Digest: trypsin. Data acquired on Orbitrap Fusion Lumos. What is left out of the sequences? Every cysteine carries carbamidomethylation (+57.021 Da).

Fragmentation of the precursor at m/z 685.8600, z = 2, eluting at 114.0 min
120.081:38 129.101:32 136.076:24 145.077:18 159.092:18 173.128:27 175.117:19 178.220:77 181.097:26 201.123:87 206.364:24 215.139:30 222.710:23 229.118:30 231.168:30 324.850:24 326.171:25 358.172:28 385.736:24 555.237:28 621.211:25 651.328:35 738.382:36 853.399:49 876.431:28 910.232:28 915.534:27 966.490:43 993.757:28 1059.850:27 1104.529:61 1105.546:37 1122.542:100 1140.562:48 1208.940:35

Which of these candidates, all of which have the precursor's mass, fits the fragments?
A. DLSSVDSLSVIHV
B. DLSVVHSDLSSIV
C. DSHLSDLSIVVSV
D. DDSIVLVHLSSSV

Which one? B, DLSVVHSDLSSIV.

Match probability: 0.99
Peak labels: 201.12 -> a2, 229.12 -> b2, 231.17 -> y2, 326.17 -> b6^2, 738.38 -> b7, 853.40 -> b8, 966.49 -> b9, 1122.54 -> b11-18, 1140.56 -> b11